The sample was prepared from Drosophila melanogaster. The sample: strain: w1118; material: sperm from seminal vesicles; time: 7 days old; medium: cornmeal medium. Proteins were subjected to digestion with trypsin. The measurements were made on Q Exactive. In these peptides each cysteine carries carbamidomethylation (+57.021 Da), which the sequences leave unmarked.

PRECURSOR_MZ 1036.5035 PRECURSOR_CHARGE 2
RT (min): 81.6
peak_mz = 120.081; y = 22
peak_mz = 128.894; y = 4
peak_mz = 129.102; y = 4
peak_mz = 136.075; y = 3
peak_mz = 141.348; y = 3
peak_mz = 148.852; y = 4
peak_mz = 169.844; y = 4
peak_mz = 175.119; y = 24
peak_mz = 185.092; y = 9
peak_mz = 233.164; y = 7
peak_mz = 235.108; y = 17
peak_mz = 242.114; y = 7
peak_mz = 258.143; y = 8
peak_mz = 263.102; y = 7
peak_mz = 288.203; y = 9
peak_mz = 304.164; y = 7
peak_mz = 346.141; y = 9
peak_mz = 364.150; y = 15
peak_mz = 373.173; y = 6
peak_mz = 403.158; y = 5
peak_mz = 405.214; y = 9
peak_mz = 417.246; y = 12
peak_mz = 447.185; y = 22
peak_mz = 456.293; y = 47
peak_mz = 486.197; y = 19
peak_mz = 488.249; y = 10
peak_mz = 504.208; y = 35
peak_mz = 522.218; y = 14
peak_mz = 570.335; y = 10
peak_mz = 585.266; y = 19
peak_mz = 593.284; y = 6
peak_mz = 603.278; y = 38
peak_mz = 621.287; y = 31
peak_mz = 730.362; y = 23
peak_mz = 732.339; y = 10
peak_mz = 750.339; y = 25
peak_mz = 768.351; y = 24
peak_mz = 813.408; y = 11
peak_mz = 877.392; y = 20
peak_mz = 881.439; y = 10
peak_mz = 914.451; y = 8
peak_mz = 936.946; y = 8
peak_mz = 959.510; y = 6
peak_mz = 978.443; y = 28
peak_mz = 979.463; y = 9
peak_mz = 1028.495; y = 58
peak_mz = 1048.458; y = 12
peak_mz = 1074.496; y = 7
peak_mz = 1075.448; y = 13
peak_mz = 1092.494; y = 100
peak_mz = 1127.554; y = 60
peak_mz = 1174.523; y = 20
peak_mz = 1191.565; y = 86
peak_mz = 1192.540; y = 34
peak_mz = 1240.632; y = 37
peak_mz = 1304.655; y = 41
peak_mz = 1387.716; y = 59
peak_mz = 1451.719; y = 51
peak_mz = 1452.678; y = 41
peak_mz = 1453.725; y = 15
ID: DFTTGVFIVNTM[Oxidation]CNPALR
Confidence: 99%
PTMs: oxidation on M12
Formula: C90H142N24O28S2
Precursor error: +2.8 ppm
Intensity explained: 76%
Backbone bonds with an ion: 14 of 17
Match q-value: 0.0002
From protein: Dynein heavy chain at 62B (Dhc62B, Q7KVA7)
Residues: 777-794
Taxon: Drosophila melanogaster
Neutral mass: 2070.992 Da
Residues the ladder does not order: D1-F2, T4-G5, P15-A16
Labelled peaks: [(120.081, "immonium F"), (175.119, "y1"), (235.108, "a2"), (258.143, "internal TGV"), (263.102, "b2"), (288.203, "y2"), (304.164, "internal GVF"), (346.141, "b3-H2O"), (364.150, "b3"), (405.214, "internal TGVF"), (417.246, "internal GVFI"), (447.185, "b4-H2O"), (456.293, "y4"), (504.208, "b5-H2O"), (522.218, "b5"), (570.335, "y5"), (603.278, "b6-H2O"), (621.287, "b6"), (730.362, "y6"), (750.339, "b7-H2O"), (768.351, "b7"), (813.408, "y7-CH4SO"), (877.392, "y7"), (881.439, "b8"), (914.451, "y8-CH4SO"), (978.443, "y8"), (1028.495, "y9-CH4SO"), (1092.494, "y9"), (1127.554, "y10-CH4SO"), (1174.523, "y10-NH3"), (1191.565, "y10"), (1304.655, "y11"), (1387.716, "y12-CH4SO"), (1451.719, "y12")]